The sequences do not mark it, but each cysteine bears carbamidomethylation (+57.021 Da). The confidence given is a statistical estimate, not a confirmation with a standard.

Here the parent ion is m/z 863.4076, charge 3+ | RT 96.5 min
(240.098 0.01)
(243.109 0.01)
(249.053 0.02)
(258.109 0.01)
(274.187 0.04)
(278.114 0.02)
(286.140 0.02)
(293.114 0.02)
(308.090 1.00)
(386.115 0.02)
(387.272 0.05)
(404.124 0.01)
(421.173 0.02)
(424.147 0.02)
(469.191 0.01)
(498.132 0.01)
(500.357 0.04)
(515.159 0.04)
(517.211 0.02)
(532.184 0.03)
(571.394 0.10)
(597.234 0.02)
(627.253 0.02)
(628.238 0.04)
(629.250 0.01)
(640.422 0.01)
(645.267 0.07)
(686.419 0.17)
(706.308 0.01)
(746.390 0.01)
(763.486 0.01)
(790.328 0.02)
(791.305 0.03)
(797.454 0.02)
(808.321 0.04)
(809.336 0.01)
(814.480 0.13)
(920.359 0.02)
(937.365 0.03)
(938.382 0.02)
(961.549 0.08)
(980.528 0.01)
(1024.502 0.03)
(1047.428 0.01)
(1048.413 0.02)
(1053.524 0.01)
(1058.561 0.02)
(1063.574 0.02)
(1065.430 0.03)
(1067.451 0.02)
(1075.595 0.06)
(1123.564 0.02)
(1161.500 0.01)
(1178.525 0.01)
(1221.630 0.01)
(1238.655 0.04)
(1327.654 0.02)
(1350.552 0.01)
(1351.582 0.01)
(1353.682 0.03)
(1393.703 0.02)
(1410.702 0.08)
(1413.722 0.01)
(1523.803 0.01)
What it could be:
- QNCELYEQLGDYNFQN[Deamidated]ALLVR | 0.99
Formula: C113H170N30O38S
Theoretical neutral mass: 2587.2013 Da
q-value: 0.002
Protein: Albumin (ALB, P49065)
Residues: 414-434
Species: Oryctolagus cuniculus
Precursor neutral mass: 2587.201 Da
Identified fragments: EQ-H2O internal (240.098), b2 (243.109), EQ internal (258.109), y2 (274.187), YN internal (278.114), LGD internal (286.140), YE internal (293.114), b3-NH3 (386.115), y3 (387.272), NCE internal (404.124), YEQ internal (421.173), y4 (500.357), b4-NH3 (515.159), NCEL internal (517.211), b4 (532.184), y5 (571.394), b5-H2O (627.253), b5-NH3 (628.238), b5 (645.267), y6 (686.419), b6-H2O (790.328), b6-NH3 (791.305), y7-NH3 (797.454), y7 (814.480), b7 (937.365), y8 (961.549), b8-H2O (1047.428), b8-NH3 (1048.413), y9-NH3 (1058.561), b8 (1065.430), y9 (1075.595), b9-NH3 (1161.500), b9 (1178.525), y10-NH3 (1221.630), y10 (1238.655), b11 (1350.552), y11 (1353.682), y12 (1410.702), y13 (1523.803)

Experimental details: Sample details: organism: Ixodes scapularis; material: saliva. The protease here was trypsin. Acquisition was done on Q Exactive.